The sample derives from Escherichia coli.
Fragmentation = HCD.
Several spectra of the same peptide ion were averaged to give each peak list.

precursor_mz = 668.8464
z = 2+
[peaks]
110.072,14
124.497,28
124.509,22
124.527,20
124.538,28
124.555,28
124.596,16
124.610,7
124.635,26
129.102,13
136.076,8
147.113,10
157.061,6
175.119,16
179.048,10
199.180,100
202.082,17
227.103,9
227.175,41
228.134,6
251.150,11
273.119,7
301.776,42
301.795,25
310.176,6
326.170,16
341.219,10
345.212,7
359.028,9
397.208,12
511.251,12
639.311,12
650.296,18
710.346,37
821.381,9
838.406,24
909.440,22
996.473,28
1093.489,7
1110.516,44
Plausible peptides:
1. LLNSAQAQNSYK, confident
PTMs: none
Calculated monoisotopic mass: 1335.6783 Da
Share of listed intensity explained: 54%
Bond coverage: 10 of 11
Protein's organism: Escherichia coli
Order not shown by the fragments: none
Interpreted peaks:
129.102: y1-H2O
136.076: Imm-Y
147.113: y1
199.180: a2
202.082: int NS
227.175: b2
228.134: int LN
273.119: int NSA
310.176: y2
341.219: b3
397.208: y3
511.251: y4
639.311: y5
710.346: y6
821.381: y7-NH3
838.406: y7
909.440: y8
996.473: y9
1093.489: y10-NH3
1110.516: y10